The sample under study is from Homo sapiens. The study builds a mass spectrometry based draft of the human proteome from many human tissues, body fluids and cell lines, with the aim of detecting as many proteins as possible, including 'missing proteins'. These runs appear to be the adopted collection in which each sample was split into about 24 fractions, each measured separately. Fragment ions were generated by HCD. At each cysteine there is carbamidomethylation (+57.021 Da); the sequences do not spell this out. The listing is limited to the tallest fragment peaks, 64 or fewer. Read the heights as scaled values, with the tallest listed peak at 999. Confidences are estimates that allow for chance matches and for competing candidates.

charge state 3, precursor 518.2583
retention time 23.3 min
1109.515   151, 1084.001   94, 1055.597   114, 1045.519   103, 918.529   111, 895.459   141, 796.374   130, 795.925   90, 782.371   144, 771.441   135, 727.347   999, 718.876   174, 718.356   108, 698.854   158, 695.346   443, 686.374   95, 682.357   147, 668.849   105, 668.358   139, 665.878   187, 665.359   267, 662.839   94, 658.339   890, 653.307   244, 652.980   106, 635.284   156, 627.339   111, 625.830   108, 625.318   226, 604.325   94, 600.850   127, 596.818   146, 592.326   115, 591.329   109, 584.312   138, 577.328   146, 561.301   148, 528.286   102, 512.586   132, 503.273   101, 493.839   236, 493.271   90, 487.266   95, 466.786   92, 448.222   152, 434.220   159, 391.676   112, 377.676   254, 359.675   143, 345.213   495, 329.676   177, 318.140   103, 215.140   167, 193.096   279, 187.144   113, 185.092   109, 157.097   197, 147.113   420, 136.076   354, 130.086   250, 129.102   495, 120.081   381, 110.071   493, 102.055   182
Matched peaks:
147.113,y1 +K
345.213,y3 +PT
658.339,y6 +PSE
329.676,y6^2+
528.286,y9^2+ +HFL
596.818,y10^2+ +H
625.318,y11^2+ +G
727.347,y13^2+ +GM(ox)
157.097,b2 +VG
635.284,b6
318.140,b6^2+
391.676,b7^2+ +F
448.222,b8^2+ +L
653.307,b12^2+
130.086,y1-NH3
695.346,y13-CH4SO^2+
718.356,y13-H2O^2+
129.102,a2
512.586,parent-NH3^3+
185.092,int. PS
102.055,E immonium
110.071,H immonium
120.081,F immonium
ID: VGM(ox)GHHFLPSEPTK - 99%
Modified residues: oxidation on M3
Calculated mass: 1551.7504 Da
Precursor error: +1.7 ppm
Bond coverage: 11 of 13
From protein: Polyhomeotic-like protein 2 (PHC2, Q8IXK0)
Position in protein: 780-793
Stretches of unproven order: P9-E11